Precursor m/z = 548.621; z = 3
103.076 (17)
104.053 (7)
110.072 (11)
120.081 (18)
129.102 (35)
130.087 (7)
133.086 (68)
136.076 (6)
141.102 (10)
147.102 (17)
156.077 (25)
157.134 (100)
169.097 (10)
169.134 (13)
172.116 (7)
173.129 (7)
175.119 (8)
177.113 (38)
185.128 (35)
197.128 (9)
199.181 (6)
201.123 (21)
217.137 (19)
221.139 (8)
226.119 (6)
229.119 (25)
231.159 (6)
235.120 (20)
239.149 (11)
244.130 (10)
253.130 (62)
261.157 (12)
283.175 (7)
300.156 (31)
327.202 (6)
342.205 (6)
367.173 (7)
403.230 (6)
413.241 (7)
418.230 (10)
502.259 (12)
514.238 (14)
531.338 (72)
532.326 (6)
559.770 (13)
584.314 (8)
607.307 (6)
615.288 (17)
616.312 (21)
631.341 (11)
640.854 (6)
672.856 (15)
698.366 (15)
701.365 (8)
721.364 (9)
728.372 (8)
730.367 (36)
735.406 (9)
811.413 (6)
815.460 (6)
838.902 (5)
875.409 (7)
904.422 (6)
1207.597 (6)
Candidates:
1) ALDLLDKM(ox)LTFNPH: confident
Elemental formula: C74H118N18O22S
Calculated mass: 1642.8389 Da
Cleavages seen: 12 of 13
Species: Homo sapiens
Measured neutral mass: 1642.841 Da
Fragment ions:
104.053: M immonium
110.072: H immonium
120.081: F immonium
156.077: y1
157.134: a2
185.128: b2
201.123: int. LD-28
229.119: int. LD
235.120: y2-18
244.130: int. DK
253.130: y2
300.156: b3
342.205: int. LDL
367.173: y3
413.241: b4
502.259: y8(2+)
514.238: y4
559.770: y9(2+)
584.314: y10-64(2+)
607.307: y10-18(2+)
615.288: y5
616.312: y10(2+)
640.854: y11-64(2+)
672.856: y11(2+)
698.366: y12-64(2+)
721.364: y12-18(2+)
728.372: y6
730.367: y12(2+)
811.413: y7-64
875.409: y7

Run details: Sample from Homo sapiens. Recorded for this sample: material: cultured breast cancer cells; fraction: 01. Peptide fragmentation: HCD.